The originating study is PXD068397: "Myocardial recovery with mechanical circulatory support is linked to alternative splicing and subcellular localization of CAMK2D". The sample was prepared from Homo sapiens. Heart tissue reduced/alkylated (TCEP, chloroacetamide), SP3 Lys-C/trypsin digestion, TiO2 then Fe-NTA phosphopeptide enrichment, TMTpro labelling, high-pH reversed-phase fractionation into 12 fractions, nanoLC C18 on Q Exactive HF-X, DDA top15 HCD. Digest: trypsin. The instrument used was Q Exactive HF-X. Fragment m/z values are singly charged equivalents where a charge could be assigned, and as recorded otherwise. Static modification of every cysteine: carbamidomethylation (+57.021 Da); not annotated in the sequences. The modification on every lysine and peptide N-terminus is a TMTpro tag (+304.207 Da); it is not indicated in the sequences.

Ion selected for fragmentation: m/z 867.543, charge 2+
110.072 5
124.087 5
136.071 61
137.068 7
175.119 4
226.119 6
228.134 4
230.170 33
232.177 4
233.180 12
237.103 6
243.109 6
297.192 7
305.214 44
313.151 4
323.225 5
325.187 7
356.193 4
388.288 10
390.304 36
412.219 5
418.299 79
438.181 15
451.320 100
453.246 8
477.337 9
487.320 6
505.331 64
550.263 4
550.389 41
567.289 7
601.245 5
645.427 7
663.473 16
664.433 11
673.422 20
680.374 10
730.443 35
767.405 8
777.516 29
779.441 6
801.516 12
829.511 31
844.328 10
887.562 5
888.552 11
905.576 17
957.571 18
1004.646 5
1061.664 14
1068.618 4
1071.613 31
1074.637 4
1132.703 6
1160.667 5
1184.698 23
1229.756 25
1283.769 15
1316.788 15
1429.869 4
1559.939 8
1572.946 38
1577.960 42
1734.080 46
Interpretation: LSPAGVQNLVK
Posterior probability: 0.99
Mods: only the fixed ones
Elemental formula: C66[13C]14H138N16[15N]4O21
Calculated monoisotopic mass: 1733.0697 Da
Matched intensity: 70%
Cleavages seen: 10 of 10
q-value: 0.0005
Measured neutral mass: 1733.071 Da
Fragment ions:
- 451.320: y1
- 550.389: y2
- 663.473: y3
- 777.516: y4
- 905.576: y5
- 1004.646: y6
- 1061.664: y7
- 1132.703: y8
- 1229.756: y9
- 1316.788: y10
- 418.299: b1
- 505.331: b2
- 673.422: b4
- 730.443: b5
- 829.511: b6
- 957.571: b7
- 1071.613: b8
- 1184.698: b9
- 1283.769: b10
- 888.552: y5-17
- 487.320: b2-18
- 390.304: a1
- 477.337: a2
- 645.427: a4
- 801.516: a6
- 1734.080: parent
- 226.119: internal-PAG
- 228.134: internal-VQ
- 243.109: internal-QN
- 313.151: internal-SPAG
- 325.187: internal-PAGV
- 356.193: internal-QNL
- 453.246: internal-PAGVQ
- 567.289: internal-PAGVQN
- 305.214: whole tag